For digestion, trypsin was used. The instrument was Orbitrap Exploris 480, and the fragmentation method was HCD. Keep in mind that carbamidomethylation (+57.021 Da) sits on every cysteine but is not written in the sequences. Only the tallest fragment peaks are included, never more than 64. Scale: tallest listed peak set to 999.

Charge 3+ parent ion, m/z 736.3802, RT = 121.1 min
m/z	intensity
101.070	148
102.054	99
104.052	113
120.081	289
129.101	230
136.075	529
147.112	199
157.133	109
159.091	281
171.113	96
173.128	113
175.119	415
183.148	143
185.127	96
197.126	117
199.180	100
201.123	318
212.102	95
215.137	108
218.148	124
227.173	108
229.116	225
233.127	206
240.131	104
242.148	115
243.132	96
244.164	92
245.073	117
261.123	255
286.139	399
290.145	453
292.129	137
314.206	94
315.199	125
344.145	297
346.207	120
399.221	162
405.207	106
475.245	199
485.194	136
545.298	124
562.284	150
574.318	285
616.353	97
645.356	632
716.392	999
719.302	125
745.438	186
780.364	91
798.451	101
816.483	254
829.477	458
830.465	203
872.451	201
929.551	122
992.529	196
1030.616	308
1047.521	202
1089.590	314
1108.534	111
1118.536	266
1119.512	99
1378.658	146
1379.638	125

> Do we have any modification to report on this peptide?
None.

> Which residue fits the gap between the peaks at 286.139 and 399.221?
A gap of 113.082 fits leucine or isoleucine (L/I), residue mass 113.084.

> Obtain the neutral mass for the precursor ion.
2206.119 Da, found by subtracting 1.00728 from the m/z and multiplying the difference by 3.

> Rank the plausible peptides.
  GDLLYQIEDAPYIAAVEQAK (confidence 99%)

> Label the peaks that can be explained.
imm(Q) 101.070, imm(E) 102.054, y1-H2O 129.101, imm(Y) 136.075, y1 147.112, int. IA-CO 157.133, int. AV 171.113, int. IA 185.127, int. LL-CO 199.180, y2-NH3 201.123, int. IE-CO 215.137, y2 218.148, int. LL 227.173, int. PY-CO 233.127, int. QI 242.148, int. IE 243.132, int. ED 245.073, int. PY 261.123, b3 286.139, int. YQ 292.129, y3 346.207, b4 399.221, y4 475.245, y10^2 545.298, b5 562.284, y5 574.318, y6 645.356, y7 716.392, y8 829.477, y9 992.529, y10 1089.590, b10 1118.536, b12 1378.658
Probably mixed in: DLDVTLADGVLTIK, charge 2, m/z 736.92; its peaks: b2 229.116, b3 344.145, y7 745.438, y8 816.483, y10 1030.616